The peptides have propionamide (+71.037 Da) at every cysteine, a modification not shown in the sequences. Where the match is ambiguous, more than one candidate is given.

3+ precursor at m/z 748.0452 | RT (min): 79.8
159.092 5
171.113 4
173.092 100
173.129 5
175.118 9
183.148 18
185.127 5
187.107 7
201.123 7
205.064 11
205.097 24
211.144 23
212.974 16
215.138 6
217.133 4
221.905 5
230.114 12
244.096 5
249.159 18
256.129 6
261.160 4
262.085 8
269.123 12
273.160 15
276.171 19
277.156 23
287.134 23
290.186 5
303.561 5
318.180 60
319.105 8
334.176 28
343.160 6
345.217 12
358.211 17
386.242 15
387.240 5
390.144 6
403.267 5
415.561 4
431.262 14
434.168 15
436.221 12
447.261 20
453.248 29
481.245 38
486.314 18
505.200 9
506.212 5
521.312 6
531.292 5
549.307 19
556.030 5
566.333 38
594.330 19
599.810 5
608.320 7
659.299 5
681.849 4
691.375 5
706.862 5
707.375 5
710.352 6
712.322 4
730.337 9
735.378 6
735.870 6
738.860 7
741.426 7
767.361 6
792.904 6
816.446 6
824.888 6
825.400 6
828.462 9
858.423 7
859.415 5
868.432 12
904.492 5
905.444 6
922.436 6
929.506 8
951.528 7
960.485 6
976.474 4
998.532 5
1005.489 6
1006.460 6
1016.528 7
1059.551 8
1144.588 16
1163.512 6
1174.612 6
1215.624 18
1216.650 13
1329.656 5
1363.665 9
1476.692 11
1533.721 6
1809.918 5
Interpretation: FGLYLPLFKPSASTSQAM[Oxidation]GGGP (99%)
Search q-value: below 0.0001 | Organism: Bos taurus | Neutral mass: 2241.114 Da | Residues whose order the peaks leave open: F1-G2, L7-F8, P10-Q16, G21-P22
Peak labels:
* 173.092 = y2
* 205.097 = b2
* 230.114 = y3
* 256.129 = int PSA
* 262.085 = int M[Oxidation]GG
* 269.123 = y4-H2O
* 287.134 = y4
* 290.186 = a3
* 318.180 = b3
* 319.105 = int M[Oxidation]GGG
* 334.176 = int GLY
* 343.160 = int PSAS
* 358.211 = int PLF
* 434.168 = y5
* 447.261 = int GLYL
* 453.248 = a4
* 481.245 = b4
* 505.200 = y6
* 566.333 = a5
* 594.330 = b5
* 691.375 = b6
* 767.361 = y16-H2O^2+
* 792.904 = y17-CH4SO^2+
* 824.888 = y17^2+
* 951.528 = b8
* 1163.512 = y13
* 1533.721 = y16-H2O

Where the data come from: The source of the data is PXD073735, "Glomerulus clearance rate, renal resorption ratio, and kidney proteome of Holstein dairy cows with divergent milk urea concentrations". Taxonomy: Bos taurus. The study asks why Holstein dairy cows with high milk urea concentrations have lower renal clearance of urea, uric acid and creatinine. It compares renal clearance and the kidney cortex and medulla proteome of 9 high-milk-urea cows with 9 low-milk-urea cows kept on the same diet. The sample: strain: German Holstein; material: kidney cortex and medulla; medium: total mixed ration, 15% crude protein. The protease here was trypsin. Analysis was carried out on Q Exactive HF.